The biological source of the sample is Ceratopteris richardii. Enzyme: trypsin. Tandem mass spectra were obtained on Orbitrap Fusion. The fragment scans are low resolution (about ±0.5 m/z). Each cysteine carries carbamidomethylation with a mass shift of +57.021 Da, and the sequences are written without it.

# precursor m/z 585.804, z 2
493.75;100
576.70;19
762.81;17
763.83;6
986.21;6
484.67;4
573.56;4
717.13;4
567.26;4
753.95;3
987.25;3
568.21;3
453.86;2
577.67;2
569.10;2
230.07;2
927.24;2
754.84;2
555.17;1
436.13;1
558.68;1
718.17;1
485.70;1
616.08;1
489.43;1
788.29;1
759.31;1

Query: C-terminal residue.
Lysine, symbol K.

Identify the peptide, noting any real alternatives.
ALPTATDEQPK (prob. 0.99)

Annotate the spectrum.
y9-H2O++ 484.67
y9++ 493.75
b6 555.17
precursor-H2O++ 576.70
y6 717.13
y6 M+1 718.17
b9 927.24
y9 986.21
y9 M+1 987.25